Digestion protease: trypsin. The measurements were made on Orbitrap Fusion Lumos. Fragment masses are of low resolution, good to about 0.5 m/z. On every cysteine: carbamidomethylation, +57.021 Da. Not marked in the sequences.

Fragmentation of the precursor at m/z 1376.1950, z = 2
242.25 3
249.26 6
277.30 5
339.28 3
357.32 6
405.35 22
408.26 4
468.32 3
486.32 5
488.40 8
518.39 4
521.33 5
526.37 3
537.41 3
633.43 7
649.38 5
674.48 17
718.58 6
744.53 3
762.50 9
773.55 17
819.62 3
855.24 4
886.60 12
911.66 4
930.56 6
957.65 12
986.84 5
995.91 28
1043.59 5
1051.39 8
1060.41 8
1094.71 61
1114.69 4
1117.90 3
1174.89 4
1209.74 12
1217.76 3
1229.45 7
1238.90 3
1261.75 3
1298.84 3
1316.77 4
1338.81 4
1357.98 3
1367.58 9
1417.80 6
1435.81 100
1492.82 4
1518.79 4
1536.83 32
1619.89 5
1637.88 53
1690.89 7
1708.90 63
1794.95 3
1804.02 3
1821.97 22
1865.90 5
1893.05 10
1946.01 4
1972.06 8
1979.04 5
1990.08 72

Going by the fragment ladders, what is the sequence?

The precursor is at m/z 1376.1950, its charge is 2+, and its neutral mass is 2750.375 Da.

Starting from water plus a proton (19.018), the y series reads from the C-terminus:
y? 488.40: +469.38 = an unresolved gap
y? 674.48: +186.08 = a gap, perhaps W, or A + D, or E + G, or S + V
y? 773.55: +99.07 = V
y? 886.60: +113.05 = L/I
y? 957.65: +71.05 = A
y? 1094.71: +137.06 = H
y? 1209.74: +115.03 = D
y? 1338.81: +129.07 = E
y? 1435.81: +97.00 = P
y? 1536.83: +101.02 = T
y? 1637.88: +101.05 = T
y? 1708.90: +71.02 = A
y? 1821.97: +113.07 = L/I
y? 1893.05: +71.08 = A
y? 1990.08: +97.03 = P
From: last y ion; to: whole peptide (MH+); difference: 761.30 = an unresolved gap

b ions in order from the N-terminus, measured from a proton (1.007):
b2 277.30: +276.29 = a gap, perhaps E + F, or E + M(+15.99), or L/I + Y
b3 405.35: +128.05 = K/Q
b4 518.39: +113.04 = L/I
b5 633.43: +115.04 = D
b6 762.50: +129.07 = E
b8 930.56: +168.06 = a gap, perhaps A + P
b9 1043.59: +113.03 = L/I
b10 1114.69: +71.10 = A
b12 1316.77: +202.08 = a gap, perhaps A + M, or D + S, or T + T
b? 1794.95: +478.18 = an unresolved gap
b? 1865.90: +70.95 = A
b? 1979.04: +113.14 = L/I

The steps fix [gap 276.29](K/Q)LDEPALATTPEDHALV[gap 186.08][gap 469.38], where a mass stands for residues that they leave open. L is written for L/I.

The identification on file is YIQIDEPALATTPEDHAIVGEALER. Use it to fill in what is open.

The gap of 276.29 is YI, calculated 276.147.
The gap of 186.08 is GE, calculated 186.064.
The gap of 469.38 is ALER, calculated 469.265.
The peptide's calculated mass is 2750.376 Da.

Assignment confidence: 99%
Matched peaks: 488.40 [y4] | 674.48 [y6] | 773.55 [y7] | 886.60 [y8] | 957.65 [y9] | 1094.71 [y10] | 1209.74 [y11] | 1338.81 [y12] | 1435.81 [y13] | 718.58 [y13 2+] | 1536.83 [y14] | 1637.88 [y15] | 819.62 [y15 2+] | 1708.90 [y16] | 855.24 [y16 2+] | 1821.97 [y17] | 911.66 [y17 2+] | 1893.05 [y18] | 1990.08 [y19] | 995.91 [y19 2+] | 1117.90 [y21 2+] | 277.30 [b2] | 405.35 [b3] | 518.39 [b4] | 633.43 [b5] | 762.50 [b6] | 930.56 [b8] | 1043.59 [b9] | 1114.69 [b10] | 1316.77 [b12] | 1794.95 [b16] | 1865.90 [b17] | 1979.04 [b18] | 1417.80 [y13-H2O] | 1518.79 [y14-H2O] | 1619.89 [y15-H2O] | 1690.89 [y16-H2O] | 1804.02 [y17-H2O] | 1972.06 [y19-H2O] | 1051.39 [y20-H2O 2+] | 744.53 [b6-H2O] | 1298.84 [b12-H2O] | 249.26 [a2] | 1367.58 [precursor-H2O 2+]